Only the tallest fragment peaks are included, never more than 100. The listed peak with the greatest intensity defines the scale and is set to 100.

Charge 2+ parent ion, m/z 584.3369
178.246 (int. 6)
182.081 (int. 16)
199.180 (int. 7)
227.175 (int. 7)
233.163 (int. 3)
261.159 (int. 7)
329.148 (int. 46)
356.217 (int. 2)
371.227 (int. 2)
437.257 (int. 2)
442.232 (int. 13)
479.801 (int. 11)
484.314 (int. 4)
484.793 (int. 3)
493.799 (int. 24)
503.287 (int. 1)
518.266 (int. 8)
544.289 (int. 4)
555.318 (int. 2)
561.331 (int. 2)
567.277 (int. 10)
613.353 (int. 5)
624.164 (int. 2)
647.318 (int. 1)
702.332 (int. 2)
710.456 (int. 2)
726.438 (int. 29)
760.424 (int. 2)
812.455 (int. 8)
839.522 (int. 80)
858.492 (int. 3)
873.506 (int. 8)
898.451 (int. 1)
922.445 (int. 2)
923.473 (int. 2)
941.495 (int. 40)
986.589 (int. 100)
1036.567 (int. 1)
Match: LLEKEILFY
Match confidence: very high
Modified residues: none
Elemental formula: C58H90N10O15
Bond coverage: 7 of 8
Order not shown by the fragments: none
Annotated peaks:
y1: 182.081
a2: 199.180
b2: 227.175
LF-CO internal: 233.163
LF internal: 261.159
y2: 329.148
b3: 356.217
LEK internal: 371.227
y3: 442.232
b4: 484.314
b8-H2O^2: 484.793
b8^2: 493.799
EILF internal: 503.287
y4: 555.318
b5: 613.353
b6: 726.438
y6: 812.455
b7: 839.522
y7: 941.495
b8: 986.589
y8-H2O: 1036.567

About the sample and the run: The sample was taken from Homo sapiens. The sample: material: CD34-enriched hematopoietic progenitor cells from mobilized blood; clinical group: benign (no hematological malignancy); extract: HLA class I peptides (W6/32 immunoaffinity); method: nano-LC-MS/MS, Orbitrap Fusion Lumos, CID, positive. The peptides under study were measured in the absence of a protease digestion step. Ions fragmented via CID.